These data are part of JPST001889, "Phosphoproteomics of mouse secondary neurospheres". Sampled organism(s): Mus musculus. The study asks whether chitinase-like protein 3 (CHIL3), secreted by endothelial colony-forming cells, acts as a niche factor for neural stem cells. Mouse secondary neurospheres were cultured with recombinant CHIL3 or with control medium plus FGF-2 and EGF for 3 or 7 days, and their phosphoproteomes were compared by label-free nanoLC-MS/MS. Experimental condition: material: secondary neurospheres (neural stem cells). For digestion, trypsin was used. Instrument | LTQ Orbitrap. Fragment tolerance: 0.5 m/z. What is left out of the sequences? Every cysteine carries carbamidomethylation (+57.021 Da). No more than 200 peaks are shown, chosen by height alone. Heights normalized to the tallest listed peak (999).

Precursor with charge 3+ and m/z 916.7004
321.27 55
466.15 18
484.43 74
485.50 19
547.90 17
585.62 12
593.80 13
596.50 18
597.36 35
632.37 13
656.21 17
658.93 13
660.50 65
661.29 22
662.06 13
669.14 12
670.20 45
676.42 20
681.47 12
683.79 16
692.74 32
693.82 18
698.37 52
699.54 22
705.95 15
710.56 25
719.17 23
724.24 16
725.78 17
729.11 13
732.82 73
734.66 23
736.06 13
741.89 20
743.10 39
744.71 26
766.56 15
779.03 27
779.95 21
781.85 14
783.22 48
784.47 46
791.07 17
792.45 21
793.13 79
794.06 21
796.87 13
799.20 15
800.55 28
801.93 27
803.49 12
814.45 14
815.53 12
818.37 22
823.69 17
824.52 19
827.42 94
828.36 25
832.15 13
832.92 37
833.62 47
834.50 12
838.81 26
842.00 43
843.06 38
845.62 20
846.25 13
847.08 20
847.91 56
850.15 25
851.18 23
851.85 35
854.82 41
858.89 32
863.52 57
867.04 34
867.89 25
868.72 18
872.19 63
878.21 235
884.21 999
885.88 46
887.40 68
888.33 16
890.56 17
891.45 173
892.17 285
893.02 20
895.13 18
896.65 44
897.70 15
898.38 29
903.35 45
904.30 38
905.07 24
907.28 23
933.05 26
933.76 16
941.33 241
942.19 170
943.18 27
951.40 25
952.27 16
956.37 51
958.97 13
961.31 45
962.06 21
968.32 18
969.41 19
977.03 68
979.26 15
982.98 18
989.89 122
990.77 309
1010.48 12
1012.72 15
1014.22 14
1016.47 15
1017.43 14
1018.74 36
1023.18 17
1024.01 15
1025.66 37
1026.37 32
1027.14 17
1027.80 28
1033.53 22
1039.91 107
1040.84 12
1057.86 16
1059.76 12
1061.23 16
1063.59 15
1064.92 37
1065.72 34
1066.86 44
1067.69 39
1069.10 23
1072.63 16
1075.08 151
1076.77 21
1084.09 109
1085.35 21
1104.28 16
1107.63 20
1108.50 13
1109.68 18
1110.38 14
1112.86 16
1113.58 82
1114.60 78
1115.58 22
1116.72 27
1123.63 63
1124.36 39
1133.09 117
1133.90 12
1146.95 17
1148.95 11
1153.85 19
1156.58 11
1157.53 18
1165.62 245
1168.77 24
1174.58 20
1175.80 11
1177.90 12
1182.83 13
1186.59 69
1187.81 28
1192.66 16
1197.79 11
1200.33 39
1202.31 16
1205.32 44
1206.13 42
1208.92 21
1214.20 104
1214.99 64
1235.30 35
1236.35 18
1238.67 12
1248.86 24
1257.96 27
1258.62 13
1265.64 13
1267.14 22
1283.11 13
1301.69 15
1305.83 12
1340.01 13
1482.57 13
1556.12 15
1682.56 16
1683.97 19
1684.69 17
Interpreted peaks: 321.27 [y3], 597.36 [y5], 698.37 [y6], 827.42 [y7], 956.37 [y8], 1186.59 [y10], 741.89 [y12(2+)], 1133.09 [b18(2+)], 1214.20 [b19(2+)], 847.91 [b14-H3PO4(2+)], 977.03 [b16-H3PO4(2+)], 1084.09 [b18-H3PO4(2+)], 1165.62 [b19-H3PO4(2+)], 884.21 [p-H3PO4(3+)], 699.54 [y6 isotope], 828.36 [y7 isotope]
Candidate: S[+79.9663]LLSHEFQDET[+79.9663]DTEEETLYSSK
Confidence: 0.50
Other possibilities: SLLS[+79.9663]HEFQDET[+79.9663]DTEEETLYSSK, 0.30; S[+79.9663]LLS[+79.9663]HEFQDETDTEEETLYSSK, 0.05; SLLSHEFQDET[+79.9663]DT[+79.9663]EEETLYSSK, 0.05